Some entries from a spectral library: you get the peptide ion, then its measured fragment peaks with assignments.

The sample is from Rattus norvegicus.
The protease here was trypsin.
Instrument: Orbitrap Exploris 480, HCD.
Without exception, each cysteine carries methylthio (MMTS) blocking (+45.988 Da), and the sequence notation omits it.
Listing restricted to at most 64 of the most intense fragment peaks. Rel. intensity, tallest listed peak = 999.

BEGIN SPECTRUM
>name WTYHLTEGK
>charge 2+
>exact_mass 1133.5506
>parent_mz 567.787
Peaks
110.071;52 imm H
129.102;111 y1-H2O
130.066;49
130.086;68 y1-NH3
132.081;31
136.076;36 imm Y
143.118;28
147.113;151 y1
157.062;29
159.092;106 imm W
171.113;372
175.119;26
183.149;45
185.165;33
187.108;40 y2-NH3
197.128;52
204.134;71 y2
213.160;30
218.150;52
226.119;76
242.151;105
247.075;44
270.123;48 b2-H2O
288.134;58 b2
298.118;34
303.178;38
317.219;64
360.159;39
369.157;27
390.195;42
424.217;32 y7++
429.745;48
430.307;40
434.224;31 y4
438.258;91
447.264;999
482.782;160
511.294;85
547.326;33
559.267;108 precursor-NH3++
577.307;36
603.310;56
668.408;155
675.306;71
676.299;26
684.373;45 y6
705.365;28
747.422;55
750.343;39
757.384;70
774.373;40
779.447;26
796.477;92
818.456;30
821.382;81
847.433;75 y7
875.492;51
893.520;430
907.414;27
924.443;28
948.479;58 y8
964.554;37
988.573;26
1021.580;108
END SPECTRUM
Assignment confidence: very strong

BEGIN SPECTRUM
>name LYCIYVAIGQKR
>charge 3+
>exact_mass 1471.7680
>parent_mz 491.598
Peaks
110.072;61
120.081;304
129.102;106
130.086;32
136.076;999 imm Y
143.118;35
147.113;77
169.134;38
173.128;42
175.119;119 y1
201.123;72
212.068;32
229.093;39
229.119;117
233.132;135
233.166;53
235.093;268 internal-CI-CO
235.143;115 internal-YV-CO
249.160;568 a2
261.126;103
263.088;163 internal-CI
263.139;71 internal-YV
272.173;53
277.154;173 b2
282.219;35
285.071;48 internal-YC-CO
313.067;107 internal-YC
328.186;52
334.179;37 internal-YVA
336.711;76 y6++
347.227;58
374.209;54
376.225;32 internal-IYV
381.130;39
386.247;77 y7++
395.205;33
401.179;64
426.151;231 b3
458.251;47
460.314;59
467.777;153 y8++
469.594;57
469.927;65
488.294;285 y4
524.321;60 y9++
525.224;42
549.280;214
595.311;55
598.817;152 y10++
599.310;142
601.379;231 y5
607.383;96
610.820;41
672.415;632 y6
680.351;60 y11++
686.323;80
724.350;65
754.455;94 y7-NH3
771.483;318 y7
837.433;68
838.448;32
934.546;369 y8
1000.503;51
1047.645;33
END SPECTRUM
Assignment confidence: very strong